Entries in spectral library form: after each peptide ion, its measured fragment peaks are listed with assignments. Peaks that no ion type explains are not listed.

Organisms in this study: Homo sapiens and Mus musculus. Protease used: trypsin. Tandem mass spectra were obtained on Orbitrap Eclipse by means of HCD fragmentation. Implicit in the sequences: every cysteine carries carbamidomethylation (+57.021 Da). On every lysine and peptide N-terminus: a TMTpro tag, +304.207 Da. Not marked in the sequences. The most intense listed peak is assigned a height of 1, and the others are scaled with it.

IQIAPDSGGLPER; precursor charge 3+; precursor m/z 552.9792
[
(158.092, 0.01) y1-NH3
(175.119, 0.12) y1
(185.092, 0.07) internal PD-CO
(199.108, 0.02) internal PE-CO
(213.087, 0.09) internal PD
(227.103, 0.05) internal PE
(287.135, 0.02) y2-NH3
(300.119, 0.03) internal PDS
(305.215, 0.08) tag ion
(317.109, 0.02) internal DSGG
(384.188, 0.22) y3-NH3
(390.304, 0.10) a1
(401.215, 0.13) y3
(414.162, 0.02) internal PDSGG
(418.299, 0.49) b1
(455.225, 0.01) y9-H2O 2+
(464.230, 0.03) y9 2+
(514.298, 0.02) y4
(518.362, 0.06) a2
(527.246, 0.03) internal PDSGGL
(546.357, 1.00) b2
(571.320, 0.05) y5
(628.341, 0.11) y6
(631.446, 0.09) a3
(659.441, 0.30) b3
(697.363, 0.02) y7-H2O
(715.373, 0.53) y7
(730.478, 0.10) b4
(812.389, 0.03) y8-H2O
(813.377, 0.01) y8-NH3
(830.399, 0.25) y8
(909.442, 0.03) y9-H2O
(910.428, 0.02) y9-NH3
(927.452, 0.55) y9
(998.489, 0.03) y10
]
Chance of being right: 0.99

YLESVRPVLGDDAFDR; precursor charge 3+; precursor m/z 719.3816
[
(120.081, 0.30) imm F
(136.076, 0.12) imm Y
(158.092, 0.14) y1-NH3
(169.134, 0.10) internal PV-CO
(175.119, 1.00) y1
(197.129, 0.09) internal PV
(273.120, 0.18) y2-NH3
(290.146, 0.06) y2
(305.215, 0.16) tag ion
(420.188, 0.09) y3-NH3
(440.284, 0.07) a1
(468.278, 0.20) b1
(508.252, 0.89) y4
(526.807, 0.06) b6 2+
(581.362, 0.11) b2
(623.279, 0.50) y5
(710.405, 0.21) b3
(723.870, 0.10) y13 2+
(724.372, 0.13) y13 2+ iso1
(767.433, 0.10) b11 2+
(779.425, 0.08) b4-H2O
(795.327, 0.15) y7
(797.437, 0.15) b4
(824.947, 0.26) b12 2+
(908.411, 0.15) y8
(1104.531, 0.56) y10
(1429.707, 0.08) y13-NH3
]
Chance of being right: 0.99

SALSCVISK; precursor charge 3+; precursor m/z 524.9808
[
(305.214, 0.19) tag ion
(392.246, 0.12) b1
(435.288, 0.06) a2
(445.273, 0.05) b2-H2O
(451.320, 0.66) y1
(463.283, 0.86) b2
(519.309, 0.05) precursor-NH3 3+
(538.352, 1.00) y2
(548.373, 0.07) a3
(576.368, 0.46) b3
(645.389, 0.33) b4-H2O
(651.436, 0.39) y3
(663.400, 0.28) b4
(750.505, 0.06) y4
(795.435, 0.22) a5
(805.419, 0.14) b5-H2O
(823.430, 0.44) b5
(892.517, 0.07) y5-H2O
(894.508, 0.07) a6
(922.499, 0.10) b6
]
Chance of being right: 0.99

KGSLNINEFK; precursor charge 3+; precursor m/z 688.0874
[
(120.081, 0.33) imm F
(305.214, 0.44) tag ion
(441.289, 0.19) b3 2+
(451.320, 1.00) y1
(497.831, 0.07) b4 2+
(554.852, 0.56) b5 2+
(598.388, 0.36) y2
(611.394, 0.10) b6 2+
(668.415, 0.16) b7 2+
(709.420, 0.08) y3-H2O
(727.432, 0.13) y3
(732.936, 0.20) b8 2+
(737.516, 0.08) b1
(841.473, 0.35) y4
(954.562, 0.19) y5
(1068.601, 0.10) y6
(1108.697, 0.12) b5
(1221.782, 0.08) b6
(1325.736, 0.09) y9
]
Chance of being right: 0.99